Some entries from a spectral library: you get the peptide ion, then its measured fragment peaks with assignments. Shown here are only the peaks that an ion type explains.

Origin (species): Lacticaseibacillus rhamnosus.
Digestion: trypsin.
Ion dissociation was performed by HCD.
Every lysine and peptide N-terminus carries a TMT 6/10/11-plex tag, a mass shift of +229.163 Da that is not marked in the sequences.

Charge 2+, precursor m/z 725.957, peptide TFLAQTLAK
[
230.170, 1.000 intact tag
303.223, 0.219 a1
331.218, 0.469 b1
376.276, 0.597 y1
447.313, 0.549 y2
450.291, 0.143 a2
478.286, 0.750 b2
560.397, 0.315 y3
563.375, 0.159 a3
591.370, 0.585 b3
661.446, 0.518 y4
662.403, 0.587 b4
716.948, 0.191 prec-H2O^2
717.447, 0.421 prec-NH3^2
772.473, 0.129 y5-NH3
789.505, 0.395 y5
790.462, 0.436 b5
860.540, 0.709 y6
891.515, 0.398 b6
973.626, 0.375 y7
1004.601, 0.258 b7
1075.630, 0.277 b8
1120.693, 0.293 y8
]
Estimated confidence: secure